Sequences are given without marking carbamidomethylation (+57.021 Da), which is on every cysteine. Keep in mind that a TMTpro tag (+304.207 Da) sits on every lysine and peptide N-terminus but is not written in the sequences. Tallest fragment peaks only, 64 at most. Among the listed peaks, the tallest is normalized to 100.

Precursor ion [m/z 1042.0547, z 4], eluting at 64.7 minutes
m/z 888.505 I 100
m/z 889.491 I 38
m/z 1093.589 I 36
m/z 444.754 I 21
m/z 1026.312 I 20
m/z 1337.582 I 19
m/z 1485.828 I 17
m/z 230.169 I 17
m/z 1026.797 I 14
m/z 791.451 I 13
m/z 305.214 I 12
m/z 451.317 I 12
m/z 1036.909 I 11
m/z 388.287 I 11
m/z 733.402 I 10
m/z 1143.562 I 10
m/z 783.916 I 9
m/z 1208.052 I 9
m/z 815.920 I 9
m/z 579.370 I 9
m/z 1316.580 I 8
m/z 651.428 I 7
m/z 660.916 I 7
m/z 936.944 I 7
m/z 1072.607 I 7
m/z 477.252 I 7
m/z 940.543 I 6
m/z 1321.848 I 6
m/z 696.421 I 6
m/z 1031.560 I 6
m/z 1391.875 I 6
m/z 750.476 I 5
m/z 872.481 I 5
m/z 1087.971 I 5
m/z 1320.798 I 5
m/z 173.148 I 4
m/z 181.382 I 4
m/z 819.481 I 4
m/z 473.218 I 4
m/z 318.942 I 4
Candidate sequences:
* AM[+15.9949]EEMNGKDLEGENIEIVFAKPPDQK - tentative
* AMEEM[+15.9949]NGKDLEGENIEIVFAKPPDQK - tentative
Observed mass: 4164.190 Da
Assigned peaks, taking the likeliest candidate:
  305.214 cleaved tag
  444.754 y5++
  451.317 y1
  579.370 y2
  660.916 y6++
  696.421 y7++
  750.476 internal VFAK
  791.451 y4
  815.920 b9++
  819.481 y9++
  888.505 y5
  936.944 b11++
  940.543 y11++
  1143.562 b15++
  1208.052 b16++
  1320.798 y6
  1391.875 y7

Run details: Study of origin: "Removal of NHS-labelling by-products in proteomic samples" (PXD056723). Species in the dataset: Homo sapiens and Bos taurus. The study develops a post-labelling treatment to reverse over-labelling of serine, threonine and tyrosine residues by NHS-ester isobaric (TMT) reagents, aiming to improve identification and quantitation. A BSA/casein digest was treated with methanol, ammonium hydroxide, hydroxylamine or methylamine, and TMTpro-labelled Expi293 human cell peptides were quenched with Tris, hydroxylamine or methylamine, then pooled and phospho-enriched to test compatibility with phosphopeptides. Recorded for this sample: strain: Expi293; material: cell line tryptic peptides; treatment: Tris quench. Digestion protease: trypsin. Acquired on Orbitrap Ascend with HCD.